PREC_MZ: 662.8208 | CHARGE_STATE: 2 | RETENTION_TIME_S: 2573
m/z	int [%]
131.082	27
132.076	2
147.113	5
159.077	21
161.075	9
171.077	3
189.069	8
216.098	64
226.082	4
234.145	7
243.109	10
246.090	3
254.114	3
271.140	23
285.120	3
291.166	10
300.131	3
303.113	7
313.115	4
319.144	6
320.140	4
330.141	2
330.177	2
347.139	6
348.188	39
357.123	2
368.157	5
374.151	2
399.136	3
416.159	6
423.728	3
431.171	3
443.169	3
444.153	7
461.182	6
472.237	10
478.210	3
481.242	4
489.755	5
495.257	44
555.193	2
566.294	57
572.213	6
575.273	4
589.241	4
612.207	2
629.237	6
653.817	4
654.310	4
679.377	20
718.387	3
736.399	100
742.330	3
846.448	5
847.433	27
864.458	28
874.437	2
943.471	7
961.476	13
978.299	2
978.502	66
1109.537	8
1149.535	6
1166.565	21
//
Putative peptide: SAGMNQGLAFGGSK
Confidence in the match: confident, 99%
Close rivals: none close
Mods: none; Elemental formula: C55H89N17O19S; Monoisotopic mass: 1323.6241 Da; Error: +2.2 ppm; Bonds covered: 12 of 13; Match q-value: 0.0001; Source protein: Dickkopf-related protein 2 (Dkk2, Q9QYZ8); Protein positions: 54-67; Precursor neutral mass: 1323.627 Da; Order taken from the database: S1-A2
Labelled peaks:
mz,ion
131.082,a2
147.113,y1
159.077,b2
161.075,internal GM-CO
189.069,internal GM
216.098,b3
234.145,y2
243.109,internal NQ
246.090,internal MN
291.166,y3
300.131,internal NQG
303.113,internal GMN
319.144,a4
330.177,y4-H2O
347.139,b4
348.188,y4
374.151,internal MNQ
423.728,y9-H2O++
431.171,internal GMNQ
443.169,b5-H2O
444.153,b5-NH3
461.182,b5
481.242,y10-NH3++
489.755,y10++
495.257,y5
566.294,y6
572.213,b6-NH3
575.273,y12-NH3++
589.241,b6
629.237,b7-NH3
653.817,p-H2O++
654.310,p-NH3++
679.377,y7
718.387,y8-H2O
736.399,y8
846.448,y9-H2O
847.433,y9-NH3
864.458,y9
961.476,y10-NH3
978.502,y10
1109.537,y11
1149.535,y12-NH3
1166.565,y12

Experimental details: The sample was sourced from Mus musculus. The proteins had been digested by trypsin. Instrument used: Q Exactive. Fragmentation used: HCD.